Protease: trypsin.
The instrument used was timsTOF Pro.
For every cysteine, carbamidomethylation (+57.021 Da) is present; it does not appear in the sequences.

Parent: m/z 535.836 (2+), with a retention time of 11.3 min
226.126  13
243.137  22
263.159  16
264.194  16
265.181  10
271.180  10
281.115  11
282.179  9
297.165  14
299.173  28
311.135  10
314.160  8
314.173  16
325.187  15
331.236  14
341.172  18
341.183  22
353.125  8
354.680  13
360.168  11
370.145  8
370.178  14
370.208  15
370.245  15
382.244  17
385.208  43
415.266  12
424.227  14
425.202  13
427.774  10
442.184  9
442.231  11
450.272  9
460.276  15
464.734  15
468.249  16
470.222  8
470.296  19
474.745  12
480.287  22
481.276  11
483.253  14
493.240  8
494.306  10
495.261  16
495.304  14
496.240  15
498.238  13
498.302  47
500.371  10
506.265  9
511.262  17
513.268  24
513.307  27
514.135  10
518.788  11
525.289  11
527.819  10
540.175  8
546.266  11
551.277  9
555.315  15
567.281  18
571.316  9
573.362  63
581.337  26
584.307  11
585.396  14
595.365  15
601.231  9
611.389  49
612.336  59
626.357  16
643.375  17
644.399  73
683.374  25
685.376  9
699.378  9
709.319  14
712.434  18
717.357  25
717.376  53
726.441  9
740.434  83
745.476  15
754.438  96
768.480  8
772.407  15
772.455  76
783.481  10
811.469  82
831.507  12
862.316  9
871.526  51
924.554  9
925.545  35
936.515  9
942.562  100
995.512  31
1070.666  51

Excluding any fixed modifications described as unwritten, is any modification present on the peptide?
No, none to report.

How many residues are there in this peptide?
Length: 10 residues.

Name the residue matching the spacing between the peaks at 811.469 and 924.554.
The residue matching the gap of 113.085 is leucine or isoleucine (L/I), residue mass 113.084.

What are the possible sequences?
1) KAVQALEAIK: confident

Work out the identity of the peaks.
282.179 → b3-NH3
299.173 → internal AVQ
314.173 → internal ALE
331.236 → y3
370.208 → internal AVQA
385.208 → internal ALEA
442.231 → internal QALE
460.276 → y4
481.276 → b5-NH3
498.302 → b5
573.362 → y5
611.389 → b6
644.399 → y6
712.434 → a7
740.434 → b7
772.455 → y7
811.469 → b8
871.526 → y8
924.554 → b9
925.545 → y9-NH3
942.562 → y9
1070.666 → prec

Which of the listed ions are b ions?
b5, b6, b7, b8 and b9.

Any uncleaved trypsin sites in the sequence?
The count is 1, after K1.